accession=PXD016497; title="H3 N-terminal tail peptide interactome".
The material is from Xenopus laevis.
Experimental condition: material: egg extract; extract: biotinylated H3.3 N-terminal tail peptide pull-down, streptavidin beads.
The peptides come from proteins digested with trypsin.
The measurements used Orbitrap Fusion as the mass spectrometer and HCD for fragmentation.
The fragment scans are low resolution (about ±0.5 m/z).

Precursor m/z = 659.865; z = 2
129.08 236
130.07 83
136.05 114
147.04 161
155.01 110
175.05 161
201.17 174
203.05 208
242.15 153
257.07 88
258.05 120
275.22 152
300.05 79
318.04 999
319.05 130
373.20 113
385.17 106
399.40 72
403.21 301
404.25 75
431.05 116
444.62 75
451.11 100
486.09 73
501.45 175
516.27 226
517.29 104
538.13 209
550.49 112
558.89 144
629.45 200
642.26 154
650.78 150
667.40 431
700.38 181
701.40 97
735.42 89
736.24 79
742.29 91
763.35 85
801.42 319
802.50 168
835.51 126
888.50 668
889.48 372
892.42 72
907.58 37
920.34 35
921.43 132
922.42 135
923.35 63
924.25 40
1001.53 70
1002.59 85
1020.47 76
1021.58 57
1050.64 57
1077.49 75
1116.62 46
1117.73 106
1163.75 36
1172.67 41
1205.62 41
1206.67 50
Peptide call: SDDLSTAILKQK - 0.99
Modified residues: none | Formula: C56H99N15O21 | Theoretical neutral mass: 1317.7140 Da | Intensity explained: 61% | Bond coverage: 10 of 11 | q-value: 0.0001 | Neutral mass: 1317.715 Da
Assignments:
129.08	y1-H2O
147.04	y1
175.05	a2
203.05	b2
257.07	y2-H2O
258.05	y2-NH3
275.22	y2
300.05	b3-H2O
318.04	b3
385.17	y3-H2O
403.21	y3
404.25	y3 isotope
431.05	b4
501.45	y9²⁺
516.27	y4
517.29	y4 isotope
558.89	y10²⁺
629.45	y5
650.78	prec-H2O²⁺
700.38	y6
701.40	y6 isotope
801.42	y7
802.50	y7 isotope
888.50	y8
889.48	y8 isotope
1001.53	y9
1116.62	y10
1172.67	b11